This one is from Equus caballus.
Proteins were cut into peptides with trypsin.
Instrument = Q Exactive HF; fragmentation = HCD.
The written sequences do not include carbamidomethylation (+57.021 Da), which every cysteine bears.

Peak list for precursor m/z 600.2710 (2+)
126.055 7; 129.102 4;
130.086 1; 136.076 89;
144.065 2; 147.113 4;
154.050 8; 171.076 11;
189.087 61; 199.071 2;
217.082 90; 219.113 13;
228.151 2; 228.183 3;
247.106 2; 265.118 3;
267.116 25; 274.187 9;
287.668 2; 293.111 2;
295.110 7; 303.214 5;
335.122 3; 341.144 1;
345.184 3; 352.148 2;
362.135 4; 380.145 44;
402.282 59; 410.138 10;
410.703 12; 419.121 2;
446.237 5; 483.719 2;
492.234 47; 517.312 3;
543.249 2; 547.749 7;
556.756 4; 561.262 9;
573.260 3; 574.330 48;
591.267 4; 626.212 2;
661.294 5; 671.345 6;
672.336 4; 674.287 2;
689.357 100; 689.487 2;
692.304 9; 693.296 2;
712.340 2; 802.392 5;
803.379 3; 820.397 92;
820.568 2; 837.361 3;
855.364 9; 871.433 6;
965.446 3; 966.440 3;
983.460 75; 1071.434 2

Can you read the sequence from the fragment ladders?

For the precursor at m/z 600.2710 in charge state 2+, the neutral mass is 1198.527 Da.

y ladder from the C-terminus, baseline water + proton = 19.018:
y1 147.113: +128.095 = K
y2 303.214: +156.101 = R
y3 402.282: +99.068 = V
y4 517.312: +115.030 = D
y5 574.330: +57.018 = G
y6 689.357: +115.027 = D
y7 820.397: +131.040 = M
y8 983.460: +163.063 = Y
MH+ minus the last y ion: 216.07 = a gap consistent with D + T, or E + S

b ions: N-terminus first, starting mass one proton (1.007):
b2 217.082: +216.075 = a gap consistent with D + T, or E + S
b3 380.145: +163.063 = Y
b5 626.212: +246.067 = a gap consistent with D + M

These singly charged ions give only part of the sequence: [gap 216.075]YMDGDVRK.

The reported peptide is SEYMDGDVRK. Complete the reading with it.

216.075 Da is SE, whose residues add up to 216.075.
Whole peptide: calculated 1198.529 Da, measured 1198.527.

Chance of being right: 99%
Fragment ions: 129.10 is y1-H2O; 130.09 is y1-NH3; 136.08 is imm Y; 147.11 is y1; 189.09 is a2; 199.07 is b2-H2O; 217.08 is b2; 265.12 is EY-CO internal; 267.12 is YM-CO internal; 287.67 is y5^2; 293.11 is EY internal; 295.11 is YM internal; 303.21 is y2; 345.18 is y6^2; 352.15 is a3; 362.14 is b3-H2O; 380.15 is b3; 402.28 is y3; 410.14 is YMD internal; 410.70 is y7^2; 419.12 is MDGD internal; 483.72 is y8-NH3^2; 492.23 is y8^2; 517.31 is y4; 547.75 is y9-H2O^2; 556.76 is y9^2; 574.33 is y5; 591.27 is prec-H2O^2; 626.21 is b5; 671.35 is y6-H2O; 672.34 is y6-NH3; 689.36 is y6; 802.39 is y7-H2O; 820.40 is y7; 965.45 is y8-H2O; 966.44 is y8-NH3; 983.46 is y8